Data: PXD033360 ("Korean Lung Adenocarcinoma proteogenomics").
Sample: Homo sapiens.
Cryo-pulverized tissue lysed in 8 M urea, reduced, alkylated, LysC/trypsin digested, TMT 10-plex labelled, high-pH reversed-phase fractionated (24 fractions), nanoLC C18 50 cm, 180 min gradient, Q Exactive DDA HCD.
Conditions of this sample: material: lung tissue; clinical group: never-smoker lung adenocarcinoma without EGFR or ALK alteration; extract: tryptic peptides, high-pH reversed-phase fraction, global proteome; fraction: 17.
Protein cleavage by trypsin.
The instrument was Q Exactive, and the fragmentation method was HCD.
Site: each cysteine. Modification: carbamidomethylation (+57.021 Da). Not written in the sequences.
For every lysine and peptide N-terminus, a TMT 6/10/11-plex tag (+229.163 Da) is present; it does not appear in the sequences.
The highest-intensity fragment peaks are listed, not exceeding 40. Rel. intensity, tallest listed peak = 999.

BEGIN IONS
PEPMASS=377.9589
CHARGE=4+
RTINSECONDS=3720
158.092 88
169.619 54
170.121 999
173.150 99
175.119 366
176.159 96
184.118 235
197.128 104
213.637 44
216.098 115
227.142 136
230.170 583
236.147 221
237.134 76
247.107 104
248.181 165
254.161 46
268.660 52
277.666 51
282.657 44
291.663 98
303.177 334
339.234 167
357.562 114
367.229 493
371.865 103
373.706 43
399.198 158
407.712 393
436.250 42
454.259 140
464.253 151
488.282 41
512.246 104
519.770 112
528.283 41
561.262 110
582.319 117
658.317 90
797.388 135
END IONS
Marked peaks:
  175.119 y1
  303.177 y2
  561.262 y4
  407.712 y6 2+
  464.253 y7 2+
  528.283 y8 2+
  367.229 b1
  184.118 b1 2+
  454.259 b2
  582.319 b3
  291.663 b3 2+
  158.092 y1-NH3
  797.388 y6-NH3
  399.198 y6-NH3 2+
  519.770 y8-NH3 2+
  436.250 b2-H2O
  282.657 b3-H2O 2+
  339.234 a1
  216.098 int(SQ)
  254.161 int(PR)
  512.246 int(PREE)
  230.170 cleaved tag
Proposed sequence: HSQIPREEQR 99%
Chemical formula: C60[13C]4H106N21[15N]O20; Precursor error: +0.4 ppm; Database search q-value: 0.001; Taxon: Homo sapiens; Cleavage: one end was not made by the enzyme; Stretches of unproven order: P5-R6